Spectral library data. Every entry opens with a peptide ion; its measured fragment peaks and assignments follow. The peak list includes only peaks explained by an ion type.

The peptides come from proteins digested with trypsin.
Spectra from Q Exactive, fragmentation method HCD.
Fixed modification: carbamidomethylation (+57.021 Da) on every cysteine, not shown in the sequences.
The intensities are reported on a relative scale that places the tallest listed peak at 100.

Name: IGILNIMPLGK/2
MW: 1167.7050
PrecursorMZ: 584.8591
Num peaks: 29
84.081 5 Imm-K-NH3
86.097 100 Imm-L/I
104.053 5 Imm-M
129.102 9 y1-H2O
130.086 2 y1-NH3
143.118 6 a2
147.113 4 y1
171.113 12 b2
183.149 2 int PL-CO
186.123 3 y2-H2O
187.108 2 y2-NH3
199.180 7 int IL-CO
200.139 3 int LN-CO
204.136 9 y2
211.143 2 int PL
227.175 4 int IL
228.134 7 int LN
284.196 19 b3
341.218 4 int ILN
396.262 3 y4-H2O
398.239 3 int GILN
414.270 34 y4
494.296 5 b5-NH3
545.311 17 y5
658.398 7 y6
772.436 23 y7
885.521 19 y8
998.608 3 y9
1055.626 9 y10
Match confidence: 0.99

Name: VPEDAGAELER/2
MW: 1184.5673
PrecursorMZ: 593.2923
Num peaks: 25
86.097 10 Imm-L/I
88.040 5 Imm-D
102.055 3 Imm-E
112.087 1 Imm-R-NH3
169.133 9 a2
175.119 10 y1
197.129 10 b2
199.107 8 int PE-CO
201.087 3 int AE
227.103 15 int PE
304.160 1 y2
326.171 2 b3
342.131 9 int PED
417.244 3 y3
441.197 2 b4
534.750 6 y10-H2O 2+
543.756 100 y10 2+
546.286 3 y4
584.284 2 parent-H2O 2+
617.324 4 y5
674.346 19 y6
745.383 13 y7
860.410 25 y8
989.454 22 y9
1086.503 8 y10
Match confidence: 0.99